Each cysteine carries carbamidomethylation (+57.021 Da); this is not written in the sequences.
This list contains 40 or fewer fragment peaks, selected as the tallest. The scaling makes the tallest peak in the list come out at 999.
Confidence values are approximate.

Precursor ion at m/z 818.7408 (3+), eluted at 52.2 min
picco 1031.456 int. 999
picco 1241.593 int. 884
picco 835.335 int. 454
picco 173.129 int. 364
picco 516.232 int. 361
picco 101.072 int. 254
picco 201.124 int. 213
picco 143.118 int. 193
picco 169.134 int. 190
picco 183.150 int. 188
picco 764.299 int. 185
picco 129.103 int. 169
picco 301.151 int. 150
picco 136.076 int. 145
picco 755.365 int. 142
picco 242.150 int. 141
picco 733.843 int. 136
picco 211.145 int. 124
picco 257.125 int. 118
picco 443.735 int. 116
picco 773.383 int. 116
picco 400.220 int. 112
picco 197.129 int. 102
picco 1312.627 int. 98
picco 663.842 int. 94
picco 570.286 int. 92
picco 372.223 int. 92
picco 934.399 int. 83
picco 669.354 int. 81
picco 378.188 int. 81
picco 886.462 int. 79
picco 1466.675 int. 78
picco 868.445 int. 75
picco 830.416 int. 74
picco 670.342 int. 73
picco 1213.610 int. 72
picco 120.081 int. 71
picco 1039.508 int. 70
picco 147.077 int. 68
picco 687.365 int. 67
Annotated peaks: 147.077 [y1]; 764.299 [y6]; 835.335 [y7]; 934.399 [y8]; 1031.456 [y9]; 1241.593 [y11]; 1312.627 [y12]; 201.124 [b2]; 516.232 [b7]; 773.383 [b10]; 886.462 [b11]; 1213.610 [b14]; 755.365 [b10-H2O]; 868.445 [b11-H2O]; 173.129 [a2]; 169.134 [PV-CO internal]; 183.150 [PL-CO internal]; 197.129 [PV internal]; 211.145 [PL internal]; 242.150 [LQ internal]; 257.125 [QQ internal]; 101.072 [imm. Q]
Assignment: TVGGGSGASVLQQAPLPVAGDRECQ
Match confidence: very likely
PTMs: only the fixed ones
Monoisotopic mass: 2453.1969 Da
Matched intensity: 74%
Protein match: Chymotrypsinogen B-like (LOC116307993, A0A6P8J8U4)
Neutral mass: 2453.201 Da
Termini: one end was not made by the enzyme
Residues whose order the peaks leave open: T1-V2, G3-G7, A8-V10, P15-L16, G20-C24

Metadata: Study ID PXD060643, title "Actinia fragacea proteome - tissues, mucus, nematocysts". Material from Actinia fragacea was analysed. Protein digestion was performed with trypsin. Fragmentation was carried out by HCD, with Q Exactive HF as the instrument.